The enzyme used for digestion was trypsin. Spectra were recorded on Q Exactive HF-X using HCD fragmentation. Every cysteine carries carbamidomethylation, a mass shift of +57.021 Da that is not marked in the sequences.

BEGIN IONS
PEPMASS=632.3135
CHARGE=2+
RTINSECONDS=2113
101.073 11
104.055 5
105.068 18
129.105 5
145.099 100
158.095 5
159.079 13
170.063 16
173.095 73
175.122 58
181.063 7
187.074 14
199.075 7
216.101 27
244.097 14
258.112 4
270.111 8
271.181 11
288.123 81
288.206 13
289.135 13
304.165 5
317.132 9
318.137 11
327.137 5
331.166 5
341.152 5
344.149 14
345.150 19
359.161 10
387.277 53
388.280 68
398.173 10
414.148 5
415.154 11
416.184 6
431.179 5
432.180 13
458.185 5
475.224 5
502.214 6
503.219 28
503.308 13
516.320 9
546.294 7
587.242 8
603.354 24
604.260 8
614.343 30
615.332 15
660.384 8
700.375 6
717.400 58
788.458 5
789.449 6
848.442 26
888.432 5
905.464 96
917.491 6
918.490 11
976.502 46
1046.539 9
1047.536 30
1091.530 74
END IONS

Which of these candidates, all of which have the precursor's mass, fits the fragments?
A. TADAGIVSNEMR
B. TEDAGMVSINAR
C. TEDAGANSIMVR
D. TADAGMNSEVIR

Result: D, TADAGMNSEVIR. b and y ion matches: 9 for A, 2 for B, 2 for C and 14 for D.

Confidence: confident, 99%
Identified fragments: a2 (145.099), y8 (905.464), b3 (288.123), y10 (1091.530), b2 (173.095), y6 (717.400), y1 (175.122), y3 (387.277), y9 (976.502), y7 (848.442), y5 (603.354), internal AD (187.074), internal DAG (244.097), y2 (288.206), internal AD-CO (159.079), y2-NH3 (271.181), b5-H2O (398.173), b4 (359.161), y4 (516.320), b3-H2O (270.111), y6-NH3 (700.375), b5 (416.184), y8-NH3 (888.432), a4 (331.166), b4-H2O (341.152), imm M (104.055), y1-NH3 (158.095), internal ADA (258.112)